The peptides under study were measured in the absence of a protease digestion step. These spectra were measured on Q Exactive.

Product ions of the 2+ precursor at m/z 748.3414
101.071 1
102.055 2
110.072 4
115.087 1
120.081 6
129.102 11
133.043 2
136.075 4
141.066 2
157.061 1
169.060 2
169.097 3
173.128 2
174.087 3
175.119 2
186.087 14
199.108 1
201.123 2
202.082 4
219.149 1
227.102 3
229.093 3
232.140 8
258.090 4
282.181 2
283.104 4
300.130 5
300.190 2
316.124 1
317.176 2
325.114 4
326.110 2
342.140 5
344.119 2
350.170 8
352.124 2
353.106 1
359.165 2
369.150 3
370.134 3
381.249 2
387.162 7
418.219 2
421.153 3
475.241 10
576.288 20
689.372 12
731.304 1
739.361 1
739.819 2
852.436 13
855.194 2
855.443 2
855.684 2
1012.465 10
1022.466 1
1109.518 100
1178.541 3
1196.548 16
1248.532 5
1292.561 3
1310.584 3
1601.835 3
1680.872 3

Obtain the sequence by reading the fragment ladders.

From precursor m/z 748.3414 and charge 2+, the neutral mass comes to 1494.668 Da.

From the C-terminus, the y series, with water plus one proton (19.018) as its origin:
y1 175.119: +156.101 = R
y2 232.140: +57.021 = G
y3 418.219: +186.079 = W
y4 475.241: +57.022 = G
y5 576.288: +101.047 = T
y6 689.372: +113.084 = L/I
y7 852.436: +163.064 = Y
y8 1012.465: +160.029 = C(+57.02)
y9 1109.518: +97.053 = P
y10 1196.548: +87.030 = S
y11 1310.584: +114.036 = N
Going from the last y ion to the whole peptide (MH+): 185.09 = a gap that may be A + N, or G + Q (this step gives no order)

The b series is read from the N-terminus and starts from a proton (1.007):
b2 186.087: +185.080 = a gap that may be A + N, or G + Q (this step gives no order)
b3 300.130: +114.043 = N
b4 387.162: +87.032 = S

Partial sequence: [185.080]NSPC[Carbamidomethyl]YLTGWGR. I and L are not distinguished.

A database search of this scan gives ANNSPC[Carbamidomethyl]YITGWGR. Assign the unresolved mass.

AN accounts for the 185.080 gap (calc. 185.080).
Calculated mass 1494.667 Da; observed 1494.668 Da.

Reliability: confident, 99%
Assignments: {"175.119": "y1", "232.140": "y2", "418.219": "y3", "475.241": "y4", "576.288": "y5", "689.372": "y6", "852.436": "y7", "1012.465": "y8", "1109.518": "y9", "1196.548": "y10", "1310.584": "y11", "186.087": "b2", "300.130": "b3", "387.162": "b4", "1178.541": "y10-18", "169.060": "b2-17", "283.104": "b3-17", "369.150": "b4-18", "370.134": "b4-17", "359.165": "a4", "174.087": "NS-28 internal", "202.082": "NS internal", "229.093": "NN internal", "258.090": "PC[Carbamidomethyl] internal", "316.124": "NNS internal", "421.153": "PC[Carbamidomethyl]Y internal", "133.043": "imm(C(cam))", "136.075": "imm(Y)"}